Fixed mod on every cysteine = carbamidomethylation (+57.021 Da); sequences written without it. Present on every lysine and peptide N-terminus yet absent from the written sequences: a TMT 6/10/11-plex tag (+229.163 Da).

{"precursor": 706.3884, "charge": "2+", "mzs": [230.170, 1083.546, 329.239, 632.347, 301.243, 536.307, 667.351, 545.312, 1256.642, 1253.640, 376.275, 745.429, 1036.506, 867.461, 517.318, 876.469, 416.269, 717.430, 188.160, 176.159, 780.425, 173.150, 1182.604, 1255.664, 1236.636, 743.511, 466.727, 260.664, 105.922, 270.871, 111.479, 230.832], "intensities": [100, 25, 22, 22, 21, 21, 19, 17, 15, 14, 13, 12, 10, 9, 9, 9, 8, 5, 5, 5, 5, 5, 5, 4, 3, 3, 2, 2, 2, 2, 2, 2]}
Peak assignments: y1 (376.275) | y2 (536.307) | y3 (667.351) | y4 (780.425) | y5 (867.461) | y7 (1083.546) | b1 (329.239) | b2 (416.269) | b3 (545.312) | b4 (632.347) | b5 (745.429) | b6 (876.469) | b7 (1036.506) | a1 (301.243) | a3 (517.318) | a5 (717.430) | whole tag (230.170)
Best match: VSESLMCK - 0.99
Elemental formula: C54[13C]8H108N12[15N]2O18S2
Theoretical neutral mass: 1410.7617 Da
Precursor error: +0.4 ppm
Backbone bonds with an ion: 7 of 7
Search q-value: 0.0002
Organism: Homo sapiens
Termini: one end was not made by the enzyme
Residues the ladder does not order: none

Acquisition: The sample analysed here came from Homo sapiens. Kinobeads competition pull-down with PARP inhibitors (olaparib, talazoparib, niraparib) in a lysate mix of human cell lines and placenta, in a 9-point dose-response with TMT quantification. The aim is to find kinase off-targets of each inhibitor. Sample conditions: material: lysate mix of HEK293, K-562, HepG2 cells and placenta; method: kinobeads pull-down, TMT labelled. The peptides result from digestion with trypsin.